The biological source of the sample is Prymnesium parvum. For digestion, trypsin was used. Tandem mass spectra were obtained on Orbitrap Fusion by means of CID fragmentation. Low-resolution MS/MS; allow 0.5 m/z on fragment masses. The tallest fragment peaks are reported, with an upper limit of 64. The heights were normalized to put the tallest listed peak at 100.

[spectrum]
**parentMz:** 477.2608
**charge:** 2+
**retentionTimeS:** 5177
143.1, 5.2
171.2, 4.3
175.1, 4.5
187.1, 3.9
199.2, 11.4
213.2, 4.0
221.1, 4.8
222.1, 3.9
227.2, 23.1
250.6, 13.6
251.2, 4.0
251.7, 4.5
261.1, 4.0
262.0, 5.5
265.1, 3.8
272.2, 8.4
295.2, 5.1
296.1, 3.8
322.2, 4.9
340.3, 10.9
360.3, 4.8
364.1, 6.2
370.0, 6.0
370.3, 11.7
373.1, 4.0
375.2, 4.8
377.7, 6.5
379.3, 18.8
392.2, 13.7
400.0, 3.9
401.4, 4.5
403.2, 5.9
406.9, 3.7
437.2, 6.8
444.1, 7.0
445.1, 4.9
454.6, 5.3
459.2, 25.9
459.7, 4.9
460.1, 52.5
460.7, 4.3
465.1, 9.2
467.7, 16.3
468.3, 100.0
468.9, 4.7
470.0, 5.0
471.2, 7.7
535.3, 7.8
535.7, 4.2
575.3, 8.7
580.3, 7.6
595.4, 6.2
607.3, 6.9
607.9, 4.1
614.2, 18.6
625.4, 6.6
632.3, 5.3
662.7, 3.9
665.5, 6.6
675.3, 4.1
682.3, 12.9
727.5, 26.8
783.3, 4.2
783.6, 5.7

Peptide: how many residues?
The peptide has 9 residues.

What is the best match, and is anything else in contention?
GLTFGVGFR (0.99)

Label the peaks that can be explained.
y1 (175.1) | y2 (322.2) | y3 (379.3) | y5 (535.3) | y6 (682.3) | y7(2+) (392.2) | b2 (171.2) | b3 (272.2) | b6 (575.3) | b7 (632.3) | b7-H2O (614.2) | a2 (143.1) | precursor-H2O(2+) (468.3)

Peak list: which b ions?
b2, b3, b6 and b7.

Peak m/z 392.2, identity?
Assignment for m/z 392.2: y7(2+), i.e. the last 7 residues (TFGVGFR), charge 2+.

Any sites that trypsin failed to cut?
Missed sites: 0.